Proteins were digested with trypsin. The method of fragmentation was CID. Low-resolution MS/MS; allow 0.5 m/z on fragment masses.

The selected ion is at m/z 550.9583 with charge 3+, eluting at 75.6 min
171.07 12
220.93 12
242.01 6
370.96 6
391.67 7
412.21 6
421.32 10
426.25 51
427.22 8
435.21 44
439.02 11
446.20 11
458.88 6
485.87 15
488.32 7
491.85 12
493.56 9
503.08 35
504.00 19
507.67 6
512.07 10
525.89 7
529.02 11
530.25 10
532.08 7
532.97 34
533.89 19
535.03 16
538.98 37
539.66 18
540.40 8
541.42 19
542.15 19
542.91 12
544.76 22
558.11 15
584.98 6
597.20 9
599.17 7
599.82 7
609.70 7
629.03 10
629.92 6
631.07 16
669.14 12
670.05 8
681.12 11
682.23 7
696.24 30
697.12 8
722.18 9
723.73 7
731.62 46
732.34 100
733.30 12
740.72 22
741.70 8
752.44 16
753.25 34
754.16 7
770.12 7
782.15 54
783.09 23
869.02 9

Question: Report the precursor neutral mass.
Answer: Subtract 1.00728 from the m/z and multiply the result by 3: 1649.853 Da.

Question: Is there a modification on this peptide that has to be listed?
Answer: No, there is none to report.

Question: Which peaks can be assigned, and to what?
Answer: 681.12 y5, 782.15 y6, 391.67 y6++, 491.85 y8++, 740.72 y13++, 171.07 b2, 435.21 b9++, 485.87 b10++, 696.24 b13++, 753.25 b14++, 426.25 b9-H2O++, 541.42 b6 or b11-H2O++, 783.09 y6 isotope

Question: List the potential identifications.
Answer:
1. GLAADLQTVTEEYIK - secure

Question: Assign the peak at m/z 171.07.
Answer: The ion b2 gives the peak at m/z 171.07; it corresponds to the first 2 residues (GL), charge 1+.

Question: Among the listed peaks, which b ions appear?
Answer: b2, b9, b10, b13 and b14.

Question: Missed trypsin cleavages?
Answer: No missed cleavages.

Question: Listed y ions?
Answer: y5, y6, y8 and y13.